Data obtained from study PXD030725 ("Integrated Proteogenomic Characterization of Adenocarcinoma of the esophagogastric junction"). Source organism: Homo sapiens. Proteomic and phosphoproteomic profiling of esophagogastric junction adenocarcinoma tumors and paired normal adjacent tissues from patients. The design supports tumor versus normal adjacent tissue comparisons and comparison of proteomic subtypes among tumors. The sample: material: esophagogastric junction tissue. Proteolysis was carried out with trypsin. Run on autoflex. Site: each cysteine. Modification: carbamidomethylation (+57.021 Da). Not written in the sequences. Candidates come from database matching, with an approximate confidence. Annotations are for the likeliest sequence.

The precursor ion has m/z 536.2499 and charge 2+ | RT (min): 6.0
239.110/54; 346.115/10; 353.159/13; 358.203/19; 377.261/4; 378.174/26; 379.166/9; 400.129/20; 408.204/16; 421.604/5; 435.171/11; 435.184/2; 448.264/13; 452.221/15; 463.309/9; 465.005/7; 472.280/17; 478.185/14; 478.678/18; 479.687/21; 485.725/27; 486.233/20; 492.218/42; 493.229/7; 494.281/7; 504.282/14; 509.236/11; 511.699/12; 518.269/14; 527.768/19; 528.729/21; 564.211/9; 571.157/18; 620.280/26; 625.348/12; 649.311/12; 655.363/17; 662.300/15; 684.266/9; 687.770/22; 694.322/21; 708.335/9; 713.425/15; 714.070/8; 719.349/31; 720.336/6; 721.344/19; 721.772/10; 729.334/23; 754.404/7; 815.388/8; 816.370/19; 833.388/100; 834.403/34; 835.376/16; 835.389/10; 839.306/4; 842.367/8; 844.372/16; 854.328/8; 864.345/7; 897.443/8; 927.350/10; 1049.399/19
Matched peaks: 378.174 y3 +CAK; 492.218 y5 +GG; 620.280 y7 +GA; 719.349 y8 +V; 833.388 y9 +N; 485.725 y10^2 +H; 239.110 b2 +TH; 353.159 b3 +N; 452.221 b4 +V; 509.236 b5 +G; 694.322 b8 +AGG; 816.370 y9-NH3; 346.115 internal AGGC
Ranked matches:
- THNVGAGGCAK, very strong, 99%
Modifications: only the fixed ones
Theoretical neutral mass: 1070.4927 Da
Precursor mass error: -7.0 ppm
Matched intensity: 38%
Cleavages seen: 7 of 10
Protein: Gastrokine-2 (GKN2, Q86XP6)
Measured neutral mass: 1070.485 Da
Order taken from the database: C9-K11